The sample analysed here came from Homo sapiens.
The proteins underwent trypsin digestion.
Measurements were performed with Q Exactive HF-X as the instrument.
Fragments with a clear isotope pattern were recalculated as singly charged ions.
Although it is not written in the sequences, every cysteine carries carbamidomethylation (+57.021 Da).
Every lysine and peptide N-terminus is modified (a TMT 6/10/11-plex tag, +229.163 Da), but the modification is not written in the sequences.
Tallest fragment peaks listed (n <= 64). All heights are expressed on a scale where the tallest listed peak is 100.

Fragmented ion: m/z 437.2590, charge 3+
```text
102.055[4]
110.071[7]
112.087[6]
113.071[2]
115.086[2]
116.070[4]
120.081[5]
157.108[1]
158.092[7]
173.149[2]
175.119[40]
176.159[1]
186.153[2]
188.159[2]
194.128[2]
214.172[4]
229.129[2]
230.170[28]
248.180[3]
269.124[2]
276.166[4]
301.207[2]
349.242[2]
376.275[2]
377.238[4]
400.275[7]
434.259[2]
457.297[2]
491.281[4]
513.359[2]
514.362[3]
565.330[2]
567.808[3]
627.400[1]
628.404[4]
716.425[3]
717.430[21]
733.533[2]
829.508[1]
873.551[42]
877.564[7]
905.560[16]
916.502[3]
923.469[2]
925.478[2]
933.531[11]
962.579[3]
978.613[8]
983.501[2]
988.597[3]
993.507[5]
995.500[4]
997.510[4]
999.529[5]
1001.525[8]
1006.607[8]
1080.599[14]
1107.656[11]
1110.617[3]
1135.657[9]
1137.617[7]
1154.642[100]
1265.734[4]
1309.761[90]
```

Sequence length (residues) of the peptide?
It has 8 residues.

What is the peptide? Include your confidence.
FGGGKTER [99%]

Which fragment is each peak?
- y1, 175.119
- y7, 933.531
- b1, 377.238
- b2, 434.259
- b3, 491.281
- b5, 905.560
- b6, 1006.607
- b7, 1135.657
- y1-H2O, 157.108
- y1-NH3, 158.092
- y7-NH3, 916.502
- b6-H2O, 988.597
- a1, 349.242
- a5, 877.564
- a6, 978.613
- a7, 1107.656
- prec, 1309.761
- immonium E, 102.055
- immonium R-NH3, 112.087
- immonium F, 120.081
- cleaved tag, 230.170

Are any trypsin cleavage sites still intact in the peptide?
Cleavage was missed after K5, for a total of 1.